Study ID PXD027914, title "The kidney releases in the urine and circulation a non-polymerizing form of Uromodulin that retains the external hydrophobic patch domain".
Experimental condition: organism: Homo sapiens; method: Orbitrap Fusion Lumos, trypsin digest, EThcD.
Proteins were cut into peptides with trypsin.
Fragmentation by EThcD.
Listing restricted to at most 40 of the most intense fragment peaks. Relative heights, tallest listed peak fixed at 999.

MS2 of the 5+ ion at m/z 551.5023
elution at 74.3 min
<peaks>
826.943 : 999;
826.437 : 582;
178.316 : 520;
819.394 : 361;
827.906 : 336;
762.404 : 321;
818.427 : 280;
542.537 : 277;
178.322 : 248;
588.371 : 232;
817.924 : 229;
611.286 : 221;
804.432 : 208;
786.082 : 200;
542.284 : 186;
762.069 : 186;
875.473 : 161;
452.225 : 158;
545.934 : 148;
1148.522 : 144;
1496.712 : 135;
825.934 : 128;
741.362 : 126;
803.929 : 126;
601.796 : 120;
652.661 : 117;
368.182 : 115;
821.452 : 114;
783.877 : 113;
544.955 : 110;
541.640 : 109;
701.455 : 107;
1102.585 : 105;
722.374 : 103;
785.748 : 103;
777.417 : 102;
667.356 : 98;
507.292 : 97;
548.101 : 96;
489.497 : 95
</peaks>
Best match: QIAPNKHWNQAHEATVQVITAGLVK - tentative, 60% or something else - tentative, 40%
Peak labels:
<peaks>
826.943 : 999 <unassigned>;
826.437 : 582 <unassigned>;
178.316 : 520 <unassigned>;
819.394 : 361 <unassigned>;
827.906 : 336 <unassigned>;
762.404 : 321 <c20^3+i>;
818.427 : 280 <unassigned>;
542.537 : 277 <unassigned>;
178.322 : 248 <unassigned>;
588.371 : 232 <y6>;
817.924 : 229 <unassigned>;
611.286 : 221 <unassigned>;
804.432 : 208 <unassigned>;
786.082 : 200 <c21^3+i>;
542.284 : 186 <unassigned>;
762.069 : 186 <c20^3>;
875.473 : 161 <c24^3>;
452.225 : 158 <unassigned>;
545.934 : 148 <unassigned>;
1148.522 : 144 <unassigned>;
1496.712 : 135 <unassigned>;
825.934 : 128 <unassigned>;
741.362 : 126 <unassigned>;
803.929 : 126 <unassigned>;
601.796 : 120 <unassigned>;
652.661 : 117 <unassigned>;
368.182 : 115 <unassigned>;
821.452 : 114 <unassigned>;
783.877 : 113 <unassigned>;
544.955 : 110 <unassigned>;
541.640 : 109 <unassigned>;
701.455 : 107 <y7>;
1102.585 : 105 <unassigned>;
722.374 : 103 <unassigned>;
785.748 : 103 <c21^3>;
777.417 : 102 <unassigned>;
667.356 : 98 <unassigned>;
507.292 : 97 <unassigned>;
548.101 : 96 <p-17^5>;
489.497 : 95 <unassigned>
</peaks>